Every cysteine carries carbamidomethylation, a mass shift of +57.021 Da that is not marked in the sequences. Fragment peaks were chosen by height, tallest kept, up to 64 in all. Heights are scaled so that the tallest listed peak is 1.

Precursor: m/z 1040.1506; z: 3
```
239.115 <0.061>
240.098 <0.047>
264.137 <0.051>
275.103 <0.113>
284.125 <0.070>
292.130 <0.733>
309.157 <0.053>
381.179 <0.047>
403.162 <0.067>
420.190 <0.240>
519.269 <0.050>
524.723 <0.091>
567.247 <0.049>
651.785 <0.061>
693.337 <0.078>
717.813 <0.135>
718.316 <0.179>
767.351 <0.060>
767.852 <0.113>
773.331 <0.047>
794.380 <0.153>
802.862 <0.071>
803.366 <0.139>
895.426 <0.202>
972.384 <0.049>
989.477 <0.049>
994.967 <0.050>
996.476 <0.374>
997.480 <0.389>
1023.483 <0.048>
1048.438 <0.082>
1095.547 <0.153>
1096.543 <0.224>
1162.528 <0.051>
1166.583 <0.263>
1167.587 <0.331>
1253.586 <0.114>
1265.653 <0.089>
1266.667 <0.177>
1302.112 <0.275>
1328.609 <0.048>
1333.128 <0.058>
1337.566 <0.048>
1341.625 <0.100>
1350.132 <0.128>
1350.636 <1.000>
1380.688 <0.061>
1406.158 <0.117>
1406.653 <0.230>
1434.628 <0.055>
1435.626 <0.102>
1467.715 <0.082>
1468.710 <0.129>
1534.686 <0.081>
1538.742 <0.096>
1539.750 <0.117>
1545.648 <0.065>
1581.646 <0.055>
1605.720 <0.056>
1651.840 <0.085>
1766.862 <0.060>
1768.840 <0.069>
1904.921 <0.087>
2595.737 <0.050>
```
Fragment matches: a2 = 264.137 | b2-NH3 = 275.103 | internal PGE = 284.125 | b2 = 292.130 | internal PPGE = 381.179 | b3-NH3 = 403.162 | b3 = 420.190 | y4 = 519.269 | internal PPGEGE = 567.247 | y6 = 693.337 | y7 = 794.380 | y8 = 895.426 | y9 = 996.476 | y9 isotope = 997.480 | y10 = 1095.547 | y11 = 1166.583 | y11 isotope = 1167.587 | y12 = 1265.653 | y26-NH3^2+ = 1341.625 | y26^2+ = 1350.132 | y13 = 1380.688 | y14 = 1467.715 | y14 isotope = 1468.710 | y15 = 1538.742 | y15 isotope = 1539.750 | y16 = 1651.840 | y17 = 1766.862
Call: YQQPPGEGETQHDLASDVAVTTTSSSWAR, probability 0.99
Calculated monoisotopic mass: 3117.4275 Da | From protein: Uncharacterized protein mtA4 (mtA4, Q6PLP7) | Taxon: Chlamydomonas reinhardtii | Stretches of unproven order: Y1-Q2, P4-H12, S26-R29

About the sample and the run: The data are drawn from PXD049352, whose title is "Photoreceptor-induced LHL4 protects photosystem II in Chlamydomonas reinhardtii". Origin (species): Chlamydomonas reinhardtii. Mildly lysed cells crosslinked with DMTMM, thylakoids purified and separated by BN-PAGE; LHL4 bands excised, re-crosslinked, in-gel digested; 180 min LC gradient, Orbitrap Exploris 480, stepped HCD, charge 3-8. The proteins underwent trypsin digestion. For these measurements the instrument was Orbitrap Exploris 480.